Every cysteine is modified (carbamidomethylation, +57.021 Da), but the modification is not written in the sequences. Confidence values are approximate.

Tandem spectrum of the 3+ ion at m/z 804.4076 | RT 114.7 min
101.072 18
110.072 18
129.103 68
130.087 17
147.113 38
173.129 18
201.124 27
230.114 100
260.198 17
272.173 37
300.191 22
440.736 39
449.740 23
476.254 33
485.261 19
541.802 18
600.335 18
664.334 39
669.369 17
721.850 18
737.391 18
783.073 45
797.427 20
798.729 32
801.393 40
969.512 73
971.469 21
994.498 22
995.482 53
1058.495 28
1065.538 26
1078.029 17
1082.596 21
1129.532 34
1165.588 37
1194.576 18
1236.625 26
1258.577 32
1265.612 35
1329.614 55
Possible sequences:
1. KQNANLQTAIAEAEQHGEM(ox)ALK (very strong)
Chemical formula: C100H167N31O36S; Calculated mass: 2410.1911 Da; From protein: Keratin, type II cytoskeletal 3 (KRT3, P12035)
Assigned peaks: 101.072: immonium Q, 110.072: immonium H, 129.103: y1-H2O, 130.087: y1-NH3, 147.113: y1, 230.114: QT internal, 260.198: y2, 440.736: b8-H2O++, 449.740: b8++, 476.254: b9-H2O++, 485.261: b9++, 541.802: b10++, 600.335: y6-CH4SO, 664.334: y6, 669.369: b6, 721.850: y13++, 737.391: y7-CH4SO, 783.073: precursor-CH4SO+++, 797.427: b7, 798.729: precursor-NH3+++, 801.393: y7, 969.512: b9, 994.498: y9-CH4SO, 1058.495: y9, 1065.538: y10-CH4SO, 1078.029: y20++, 1082.596: b10, 1129.532: y10, 1194.576: y11-CH4SO, 1258.577: y11, 1265.612: y12-CH4SO, 1329.614: y12

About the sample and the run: The sample is from Homo sapiens. Sample details: material: stimulated saliva; extract: LysC and trypsin digest; method: nano-LC C18 reversed phase, Q Exactive HF, top12 DDA HCD. Peptides were generated by digestion with trypsin. The experiment used HCD for fragmentation.